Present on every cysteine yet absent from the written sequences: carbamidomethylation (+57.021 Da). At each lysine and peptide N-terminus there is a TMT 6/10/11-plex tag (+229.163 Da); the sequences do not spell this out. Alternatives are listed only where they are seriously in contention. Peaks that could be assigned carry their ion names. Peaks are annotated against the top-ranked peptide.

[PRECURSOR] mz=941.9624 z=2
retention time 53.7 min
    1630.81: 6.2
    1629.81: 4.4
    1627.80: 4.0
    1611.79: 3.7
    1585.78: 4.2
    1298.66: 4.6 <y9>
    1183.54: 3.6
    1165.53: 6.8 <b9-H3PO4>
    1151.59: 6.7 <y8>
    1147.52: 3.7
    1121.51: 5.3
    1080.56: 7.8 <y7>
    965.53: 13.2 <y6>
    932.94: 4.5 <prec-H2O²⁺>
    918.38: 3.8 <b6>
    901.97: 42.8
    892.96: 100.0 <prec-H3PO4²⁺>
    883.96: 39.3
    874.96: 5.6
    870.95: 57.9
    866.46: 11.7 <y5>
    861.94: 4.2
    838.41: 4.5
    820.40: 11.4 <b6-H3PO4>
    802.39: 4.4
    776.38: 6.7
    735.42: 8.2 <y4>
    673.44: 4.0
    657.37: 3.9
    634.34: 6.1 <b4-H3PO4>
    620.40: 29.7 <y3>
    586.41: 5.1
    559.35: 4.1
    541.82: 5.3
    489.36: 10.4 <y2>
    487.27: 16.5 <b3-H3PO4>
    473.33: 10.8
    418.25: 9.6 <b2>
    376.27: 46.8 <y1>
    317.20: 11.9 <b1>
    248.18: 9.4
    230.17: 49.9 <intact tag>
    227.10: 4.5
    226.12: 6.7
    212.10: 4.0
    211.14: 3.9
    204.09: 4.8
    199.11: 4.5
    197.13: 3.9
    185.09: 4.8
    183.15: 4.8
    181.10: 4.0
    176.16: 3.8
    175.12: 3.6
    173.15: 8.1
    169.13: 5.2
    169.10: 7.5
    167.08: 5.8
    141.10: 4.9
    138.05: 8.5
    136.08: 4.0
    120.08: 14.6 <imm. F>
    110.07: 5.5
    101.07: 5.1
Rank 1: STS(ph)FADVMDMLK
Match confidence: high
Modifications: phosphorylation on S3; Theoretical neutral mass: 1881.9023 Da; Protein match: Mitochondrial fission regulator 1-like (mtfr1l, Q7T3E8); Location: 251-262; Precursor neutral mass: 1881.910 Da

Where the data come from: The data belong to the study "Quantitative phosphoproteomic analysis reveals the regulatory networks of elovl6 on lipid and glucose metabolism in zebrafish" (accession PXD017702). Species of origin: Danio rerio. The study asks how loss of the fatty acid elongase elovl6 rewires lipid and glucose metabolism in zebrafish liver. Livers of wild-type and elovl6 knockout fish (three fish pooled per sample, three samples per genotype) were analysed by transcriptomics, TMT proteomics and TMT phosphoproteomics. These runs are high-pH fractions of one TMT-labelled, phosphopeptide-enriched pool holding both genotypes. Liver lysis in 8 M urea, trypsin digestion, TMT labelling and pooling, high-pH reverse-phase fractionation into 6 fractions, IMAC phosphopeptide enrichment; nanoLC (EASY-nLC 1000) Q Exactive Plus DDA, HCD. Recorded for this sample: material: liver; extract: IMAC phosphopeptide enrichment; tmt mix: wild type and elovl6 knockout livers. Proteins were cut into peptides with trypsin. Run on Q Exactive Plus, fragmented with HCD.